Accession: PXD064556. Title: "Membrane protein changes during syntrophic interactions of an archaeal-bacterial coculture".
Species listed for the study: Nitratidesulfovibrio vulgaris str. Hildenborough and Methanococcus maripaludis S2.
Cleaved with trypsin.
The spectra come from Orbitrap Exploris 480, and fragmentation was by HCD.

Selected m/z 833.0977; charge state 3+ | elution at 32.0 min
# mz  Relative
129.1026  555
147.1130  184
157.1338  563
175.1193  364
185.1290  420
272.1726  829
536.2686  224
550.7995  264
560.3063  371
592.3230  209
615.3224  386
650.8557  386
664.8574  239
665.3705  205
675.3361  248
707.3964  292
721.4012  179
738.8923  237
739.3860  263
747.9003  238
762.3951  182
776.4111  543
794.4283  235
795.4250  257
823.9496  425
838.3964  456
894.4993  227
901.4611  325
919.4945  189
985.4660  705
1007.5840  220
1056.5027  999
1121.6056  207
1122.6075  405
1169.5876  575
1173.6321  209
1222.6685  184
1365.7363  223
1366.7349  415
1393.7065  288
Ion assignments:
y1-H2O: 129.1026
y1: 147.1130
a2: 157.1338
b2: 185.1290
b10++: 550.7995
y5: 560.3063
b11++: 615.3224
b12++: 664.8574
y6: 675.3361
b13++: 721.4012
y7: 838.3964
b8: 901.4611
y8: 985.4660
y9: 1056.5027
y10: 1169.5876
Suggested sequence: ALMSDRLNKAEVLAFYDGNLEK
Probability correct: 99%
Modifications: none; Formula: C110H177N29O35S; Monoisotopic mass: 2496.2683 Da; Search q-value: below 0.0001; Source protein: L-aspartate dehydrogenase (nadX, Q6LZ92); Location: 19-40; Observed mass: 2496.271 Da; Residues the ladder does not order: A1-L2, M3-N8, K9-A10, G18-E21